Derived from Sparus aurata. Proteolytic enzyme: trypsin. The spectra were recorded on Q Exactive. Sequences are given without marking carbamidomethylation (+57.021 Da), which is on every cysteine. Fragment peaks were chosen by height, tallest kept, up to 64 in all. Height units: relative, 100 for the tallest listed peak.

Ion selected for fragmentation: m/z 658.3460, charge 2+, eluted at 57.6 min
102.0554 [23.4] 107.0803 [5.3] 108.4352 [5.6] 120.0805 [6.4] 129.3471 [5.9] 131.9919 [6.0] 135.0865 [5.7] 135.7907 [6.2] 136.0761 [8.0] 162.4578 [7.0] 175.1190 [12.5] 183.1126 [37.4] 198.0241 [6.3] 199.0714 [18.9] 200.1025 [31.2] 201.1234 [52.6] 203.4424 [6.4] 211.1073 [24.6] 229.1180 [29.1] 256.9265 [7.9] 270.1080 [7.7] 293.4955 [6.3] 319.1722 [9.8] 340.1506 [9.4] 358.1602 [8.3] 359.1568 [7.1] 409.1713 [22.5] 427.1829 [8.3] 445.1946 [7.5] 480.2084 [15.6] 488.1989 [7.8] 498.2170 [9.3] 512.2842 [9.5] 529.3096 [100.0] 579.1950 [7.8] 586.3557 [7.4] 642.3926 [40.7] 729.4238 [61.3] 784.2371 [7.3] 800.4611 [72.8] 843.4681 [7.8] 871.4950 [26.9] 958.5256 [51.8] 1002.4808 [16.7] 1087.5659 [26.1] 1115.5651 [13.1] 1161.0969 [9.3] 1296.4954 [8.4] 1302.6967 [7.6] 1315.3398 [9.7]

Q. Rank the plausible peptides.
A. EVESAASLPLGSR
Certainty: 99%

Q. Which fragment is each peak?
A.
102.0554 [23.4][a1] 107.0803 [5.3][n/a] 108.4352 [5.6][n/a] 120.0805 [6.4][n/a] 129.3471 [5.9][n/a] 131.9919 [6.0][n/a] 135.0865 [5.7][n/a] 135.7907 [6.2][n/a] 136.0761 [8.0][n/a] 162.4578 [7.0][n/a] 175.1190 [12.5][y1] 183.1126 [37.4][n/a] 198.0241 [6.3][n/a] 199.0714 [18.9][n/a] 200.1025 [31.2][n/a] 201.1234 [52.6][a2] 203.4424 [6.4][n/a] 211.1073 [24.6][b2-18] 229.1180 [29.1][b2] 256.9265 [7.9][n/a] 270.1080 [7.7][n/a] 293.4955 [6.3][n/a] 319.1722 [9.8][y3] 340.1506 [9.4][b3-18] 358.1602 [8.3][b3] 359.1568 [7.1][internal-ESAA] 409.1713 [22.5][n/a] 427.1829 [8.3][b4-18] 445.1946 [7.5][b4] 480.2084 [15.6][n/a] 488.1989 [7.8][n/a] 498.2170 [9.3][b5-18] 512.2842 [9.5][y5-17] 529.3096 [100.0][y5] 579.1950 [7.8][n/a] 586.3557 [7.4][n/a] 642.3926 [40.7][y6] 729.4238 [61.3][y7] 784.2371 [7.3][n/a] 800.4611 [72.8][y8] 843.4681 [7.8][n/a] 871.4950 [26.9][y9] 958.5256 [51.8][y10] 1002.4808 [16.7][n/a] 1087.5659 [26.1][y11] 1115.5651 [13.1][n/a] 1161.0969 [9.3][n/a] 1296.4954 [8.4][n/a] 1302.6967 [7.6][n/a] 1315.3398 [9.7][n/a]